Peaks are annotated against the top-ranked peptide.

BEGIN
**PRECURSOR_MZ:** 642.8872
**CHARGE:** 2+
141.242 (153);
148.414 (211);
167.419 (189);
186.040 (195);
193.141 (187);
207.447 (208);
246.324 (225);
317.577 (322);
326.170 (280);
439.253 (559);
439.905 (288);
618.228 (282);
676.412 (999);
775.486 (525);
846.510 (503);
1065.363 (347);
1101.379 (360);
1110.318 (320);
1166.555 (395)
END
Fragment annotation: 676.412 -> y5, 775.486 -> y6, 846.510 -> y7, 326.170 -> b3, 439.253 -> b4
Candidate peptides:
1) (-17.03)-QTLLAVLQFLR: 0.90
Modifications: cyclisation to pyroglutamate on the N-terminus; Precursor mass error: -0.2 ppm; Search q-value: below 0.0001; From protein: Transcription initiation factor TFIID subunit 5 (TAF5, Q15542); Residues: 95-105; Residues whose order the peaks leave open: Q1-L3, L7-R11

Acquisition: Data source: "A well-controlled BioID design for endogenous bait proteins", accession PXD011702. The biological source of the sample is Homo sapiens. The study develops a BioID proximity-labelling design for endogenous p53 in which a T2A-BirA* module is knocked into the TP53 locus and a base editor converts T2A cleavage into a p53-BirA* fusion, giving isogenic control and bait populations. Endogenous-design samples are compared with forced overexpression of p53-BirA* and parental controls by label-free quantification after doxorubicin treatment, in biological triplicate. The sample: strain: HCT116; material: cells; treatment: doxorubicin and biotin; dose: doxorubicin 1 µM; biotin 50 µM; time: 24 h; medium: McCoy's 5A with dialyzed FBS; extract: streptavidin enrichment of biotinylated proteins. The digestion used trypsin. Which instrument? Q Exactive. Peaks come from MaxQuant's processed lists, in which most multiply charged fragments are given as 1+.